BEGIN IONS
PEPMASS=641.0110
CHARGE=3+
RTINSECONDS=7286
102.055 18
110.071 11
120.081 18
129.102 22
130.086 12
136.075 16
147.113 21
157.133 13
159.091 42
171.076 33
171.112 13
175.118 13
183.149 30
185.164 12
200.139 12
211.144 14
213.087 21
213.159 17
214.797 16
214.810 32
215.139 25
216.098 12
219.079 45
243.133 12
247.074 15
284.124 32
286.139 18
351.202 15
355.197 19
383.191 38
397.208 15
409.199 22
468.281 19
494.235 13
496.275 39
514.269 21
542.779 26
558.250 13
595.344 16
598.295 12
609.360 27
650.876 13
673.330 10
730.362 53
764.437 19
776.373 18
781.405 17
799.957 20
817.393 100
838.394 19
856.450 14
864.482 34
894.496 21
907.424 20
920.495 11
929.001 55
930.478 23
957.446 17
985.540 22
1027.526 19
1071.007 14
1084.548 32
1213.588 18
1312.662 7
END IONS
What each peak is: 817.393: y8, 730.362: y7, 496.275: b5, 383.191: int. PDAV, 284.124: int. PDA, 1084.548: y11, 183.149: a2, 609.360: b6, 542.779: y11(2+), 930.478: y9, 409.199: y8(2+), 129.102: y1-H2O, 894.496: b9, 514.269: y10(2+), 147.113: y1, 468.281: a5, 1027.526: y10, 355.197: int. GPLS, 120.081: Imm-F, 102.055: Imm-E, 286.139: int. DAV, 1213.588: y12, 595.344: int. PDAVIV, 351.202: y3, 397.208: b4, 211.144: b2, 598.295: y12-H2O(2+), 130.086: y1-NH3, 110.071: Imm-H, 1312.662: y13
Suggested sequence: LPDAVIVEGPLSGGHQGFK (very strong, 99%)
Error: +0.3 ppm; Matched intensity: 52%; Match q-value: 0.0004; Order taken from the database: L1-P2, D3-A4, G13-Q16, G17-F18

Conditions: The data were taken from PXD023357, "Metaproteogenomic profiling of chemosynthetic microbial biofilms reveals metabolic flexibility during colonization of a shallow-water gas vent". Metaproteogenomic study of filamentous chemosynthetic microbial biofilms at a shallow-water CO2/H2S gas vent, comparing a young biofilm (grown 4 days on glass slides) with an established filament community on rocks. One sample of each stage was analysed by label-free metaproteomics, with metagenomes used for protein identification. The sample: organism: microbial mat metagenome (Epsilon- and Gammaproteobacteria); material: filamentous microbial biofilm; setting: shallow-water marine gas vent, about 3 m depth; extract: total protein, Laemmli buffer and urea, in-gel trypsin digest; method: label-free nanoLC-MS/MS, C18, Q Exactive HF, data-dependent acquisition. Protein digestion was performed with trypsin.